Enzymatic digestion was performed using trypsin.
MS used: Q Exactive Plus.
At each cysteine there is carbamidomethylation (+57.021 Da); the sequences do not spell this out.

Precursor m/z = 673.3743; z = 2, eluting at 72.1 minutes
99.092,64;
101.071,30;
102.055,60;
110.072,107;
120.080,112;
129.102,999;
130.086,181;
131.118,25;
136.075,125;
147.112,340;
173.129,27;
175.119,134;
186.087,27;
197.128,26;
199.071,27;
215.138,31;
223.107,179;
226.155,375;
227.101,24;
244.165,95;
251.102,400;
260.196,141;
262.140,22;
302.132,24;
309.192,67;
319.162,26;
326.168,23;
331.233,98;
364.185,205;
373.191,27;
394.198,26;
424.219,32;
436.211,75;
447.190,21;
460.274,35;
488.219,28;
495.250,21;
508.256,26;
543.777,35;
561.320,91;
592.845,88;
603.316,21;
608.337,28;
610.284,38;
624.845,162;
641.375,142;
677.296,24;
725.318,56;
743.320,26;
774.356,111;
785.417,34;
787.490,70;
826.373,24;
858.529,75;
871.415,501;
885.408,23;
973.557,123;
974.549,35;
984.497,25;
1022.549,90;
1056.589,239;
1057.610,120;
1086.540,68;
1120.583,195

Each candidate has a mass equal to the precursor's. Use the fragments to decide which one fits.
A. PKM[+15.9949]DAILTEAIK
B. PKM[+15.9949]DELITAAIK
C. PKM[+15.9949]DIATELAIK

A, peptide PKM[+15.9949]DAILTEAIK. In terms of matched b and y ions, the counts are 17 for A, 13 for B and 13 for C.

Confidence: confident
Peaks accounted for:
102.06,imm E
129.10,y1-18
130.09,y1-17
147.11,y1
226.16,b2
260.20,y2
302.13,internal TEA
309.19,b3-64
331.23,y3
373.19,b3
424.22,b4-64
447.19,internal M[+15.9949]DAI
460.27,y4
488.22,b4
508.26,b9(2+)
543.78,b10(2+)
561.32,y5
592.85,y11-64(2+)
608.34,b6-64
624.85,y11(2+)
641.38,p-64(2+)
785.42,b7
787.49,y7
858.53,y8
973.56,y9
1022.55,b10-64
1056.59,y10-64
1086.54,b10
1120.58,y10